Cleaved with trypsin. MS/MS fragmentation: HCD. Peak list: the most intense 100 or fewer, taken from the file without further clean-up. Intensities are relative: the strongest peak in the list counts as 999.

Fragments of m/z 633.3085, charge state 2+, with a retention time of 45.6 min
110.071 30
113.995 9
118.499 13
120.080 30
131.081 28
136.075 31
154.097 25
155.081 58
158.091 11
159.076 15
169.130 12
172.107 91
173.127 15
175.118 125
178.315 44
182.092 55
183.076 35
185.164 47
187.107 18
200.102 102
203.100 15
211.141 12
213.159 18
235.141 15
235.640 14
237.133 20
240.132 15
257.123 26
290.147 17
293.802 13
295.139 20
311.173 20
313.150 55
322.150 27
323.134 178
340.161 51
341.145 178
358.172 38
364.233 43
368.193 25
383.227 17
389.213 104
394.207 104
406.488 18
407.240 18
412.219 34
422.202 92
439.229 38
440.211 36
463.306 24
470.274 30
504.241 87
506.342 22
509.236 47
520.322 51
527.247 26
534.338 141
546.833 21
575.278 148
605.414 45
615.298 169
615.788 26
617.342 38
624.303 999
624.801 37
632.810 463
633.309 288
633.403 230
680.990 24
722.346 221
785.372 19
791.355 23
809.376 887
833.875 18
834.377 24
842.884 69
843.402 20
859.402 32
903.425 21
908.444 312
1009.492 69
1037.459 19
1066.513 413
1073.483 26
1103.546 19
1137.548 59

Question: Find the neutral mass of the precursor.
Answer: The value is 1264.602 Da, the product of (m/z − 1.00728) and 2.

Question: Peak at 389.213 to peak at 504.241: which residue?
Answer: The step is 115.028; aspartate (D) has residue mass 115.027 and matches it.

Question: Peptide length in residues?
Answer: Residues: 12.

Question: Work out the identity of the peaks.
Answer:
175.118,y1
290.147,y2
389.213,y3
504.241,y4
575.278,y5
722.346,y6
809.376,y7
908.444,y8
1009.492,y9
1066.513,y10
1137.548,y11
200.102,b2
257.123,b3
358.172,b4
158.091,y1-NH3
182.092,b2-H2O
183.076,b2-NH3
340.161,b4-H2O
341.145,b4-NH3
439.229,b5-H2O
440.211,b5-NH3
527.247,b6-NH3
1073.483,b11-H2O
172.107,a2
624.303,precursor-H2O^2
633.309,precursor^2
131.081,internal-GT-CO
159.076,internal-GT
187.107,internal-VS
120.080,Imm-F
624.801,precursor-H2O^2 13C

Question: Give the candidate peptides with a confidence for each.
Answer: {"QAGTVSFADVDR": "near certain, 99%"}